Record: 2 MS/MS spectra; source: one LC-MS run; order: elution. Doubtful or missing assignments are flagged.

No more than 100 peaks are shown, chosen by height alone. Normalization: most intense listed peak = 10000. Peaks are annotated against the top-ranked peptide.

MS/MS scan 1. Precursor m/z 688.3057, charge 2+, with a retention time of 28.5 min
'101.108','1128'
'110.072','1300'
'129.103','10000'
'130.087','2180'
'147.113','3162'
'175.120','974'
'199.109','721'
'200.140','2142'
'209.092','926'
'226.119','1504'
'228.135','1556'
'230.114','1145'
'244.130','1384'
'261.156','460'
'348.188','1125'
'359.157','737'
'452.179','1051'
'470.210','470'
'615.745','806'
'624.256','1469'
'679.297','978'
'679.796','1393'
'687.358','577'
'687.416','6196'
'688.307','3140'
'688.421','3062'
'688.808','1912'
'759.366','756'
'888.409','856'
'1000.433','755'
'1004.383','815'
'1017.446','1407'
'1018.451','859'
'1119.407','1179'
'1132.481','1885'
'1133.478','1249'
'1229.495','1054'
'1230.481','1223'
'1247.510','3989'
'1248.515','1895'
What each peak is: 147.113 -> y1 | 261.156 -> y2 | 348.188 -> y3 | 759.366 -> y6 | 888.409 -> y7 | 1017.446 -> y8 | 1132.481 -> y9 | 1247.510 -> y10 | 624.256 -> y10 2+ | 244.130 -> b2 | 359.157 -> b3 | 1229.495 -> b10 | 129.103 -> y1-H2O | 130.087 -> y1-NH3 | 1000.433 -> y8-NH3 | 1230.481 -> y10-NH3 | 615.745 -> y10-NH3 2+ | 226.119 -> b2-H2O | 101.108 -> a1 | 679.297 -> precursor-H2O 2+ | 679.796 -> precursor-NH3 2+ | 688.307 -> precursor 2+ | 688.808 -> precursor 2+ isotope | 1018.451 -> y8 isotope | 1133.478 -> y9 isotope | 1248.515 -> y10 isotope
Matches:
1. KDDEEFIESNK with a sodium ion in place of a proton (+21.982 Da); the site is not settled (90%)
Protein match: Ceruloplasmin (CP, F6PQ46)

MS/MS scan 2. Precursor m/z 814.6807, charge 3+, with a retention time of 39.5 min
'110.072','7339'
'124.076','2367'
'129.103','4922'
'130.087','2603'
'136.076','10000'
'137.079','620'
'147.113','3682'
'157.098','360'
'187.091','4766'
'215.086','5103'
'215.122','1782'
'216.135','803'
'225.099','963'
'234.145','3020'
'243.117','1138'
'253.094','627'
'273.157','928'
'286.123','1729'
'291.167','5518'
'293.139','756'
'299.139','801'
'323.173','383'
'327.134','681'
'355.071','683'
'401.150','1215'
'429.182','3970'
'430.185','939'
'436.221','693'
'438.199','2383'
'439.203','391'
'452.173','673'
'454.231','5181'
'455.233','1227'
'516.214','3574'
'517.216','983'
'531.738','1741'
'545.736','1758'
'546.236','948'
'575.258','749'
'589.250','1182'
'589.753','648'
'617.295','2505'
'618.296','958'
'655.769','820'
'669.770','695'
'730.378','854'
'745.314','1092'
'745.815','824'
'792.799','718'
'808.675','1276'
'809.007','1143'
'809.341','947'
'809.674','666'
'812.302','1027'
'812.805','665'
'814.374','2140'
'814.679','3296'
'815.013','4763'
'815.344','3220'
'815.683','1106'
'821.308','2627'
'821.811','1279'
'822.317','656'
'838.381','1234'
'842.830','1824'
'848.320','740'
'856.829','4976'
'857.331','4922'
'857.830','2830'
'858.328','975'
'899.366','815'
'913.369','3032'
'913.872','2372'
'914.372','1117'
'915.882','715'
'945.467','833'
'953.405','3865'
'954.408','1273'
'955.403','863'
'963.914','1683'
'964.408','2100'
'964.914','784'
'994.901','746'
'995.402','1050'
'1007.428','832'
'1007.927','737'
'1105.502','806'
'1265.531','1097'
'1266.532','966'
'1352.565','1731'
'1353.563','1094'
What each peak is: 147.113 -> y1 | 234.145 -> y2 | 291.167 -> y3 | 454.231 -> y4 | 617.295 -> y5 | 730.378 -> y6 | 945.467 -> y9 | 1105.502 -> y10 | 1265.531 -> y11 | 1352.565 -> y12 | 745.314 -> y13 2+ | 963.914 -> y17 2+ | 1007.428 -> y18 2+ | 429.182 -> b4 | 516.214 -> b5 | 838.381 -> b8 | 953.405 -> b9 | 545.736 -> b10 2+ | 589.250 -> b11 2+ | 792.799 -> b14 2+ | 821.308 -> b15 2+ | 856.829 -> b16 2+ | 913.369 -> b17 2+ | 994.901 -> b18 2+ | 129.103 -> y1-H2O | 130.087 -> y1-NH3 | 216.135 -> y2-H2O | 273.157 -> y3-H2O | 436.221 -> y4-H2O | 243.117 -> b2-H2O | 812.302 -> b15-H2O 2+ | 848.320 -> b16-NH3 2+ | 808.675 -> precursor-H2O 3+ | 814.679 -> precursor 3+ | 225.099 -> internal HS | 253.094 -> internal DH | 299.139 -> internal YY-CO | 323.173 -> internal PPQ | 327.134 -> internal YY | 438.199 -> internal PPQD | 575.258 -> internal PPQDH | 110.072 -> Imm-H | 136.076 -> Imm-Y | 137.079 -> Imm-Y isotope | 430.185 -> b4 isotope | 439.203 -> internal PPQD isotope | 455.233 -> y4 isotope | 517.216 -> b5 isotope | 546.236 -> b10 2+ isotope | 589.753 -> b11 2+ isotope | 618.296 -> y5 isotope | 745.815 -> y13 2+ isotope | 809.007 -> precursor-H2O 3+ isotope | 809.341 -> precursor-H2O 3+ 2nd isotope | 809.674 -> precursor-H2O 3+ 3rd isotope | 812.805 -> b15-H2O 2+ isotope | 815.013 -> precursor 3+ isotope | 815.344 -> precursor 3+ 2nd isotope | 815.683 -> precursor 3+ 3rd isotope | 821.811 -> b15 2+ isotope | 822.317 -> b15 2+ 2nd isotope | 857.331 -> b16 2+ isotope | 857.830 -> b16 2+ 2nd isotope | 858.328 -> b16 2+ 3rd isotope | 913.872 -> b17 2+ isotope | 914.372 -> b17 2+ 2nd isotope | 954.408 -> b9 isotope | 955.403 -> b9 2nd isotope | 964.408 -> y17 2+ isotope | 964.914 -> y17 2+ 2nd isotope | 995.402 -> b18 2+ isotope | 1007.927 -> y18 2+ isotope | 1266.532 -> y11 isotope | 1353.563 -> y12 isotope
Matches:
1. M[+15.9949]LAD[-18.0106]SPPQDHSC[+57.0215]C[+57.0215]SGALYYGSK (75%)
2. something unlisted (25%)

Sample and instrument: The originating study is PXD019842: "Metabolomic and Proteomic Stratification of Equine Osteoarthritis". Sample: Equus caballus. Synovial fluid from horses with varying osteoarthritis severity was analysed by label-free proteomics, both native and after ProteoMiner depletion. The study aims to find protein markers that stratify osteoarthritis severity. Experimental condition: material: synovial fluid; extract: ProteoMiner depleted. Peptides were generated by digestion with trypsin. Spectra from Q Exactive.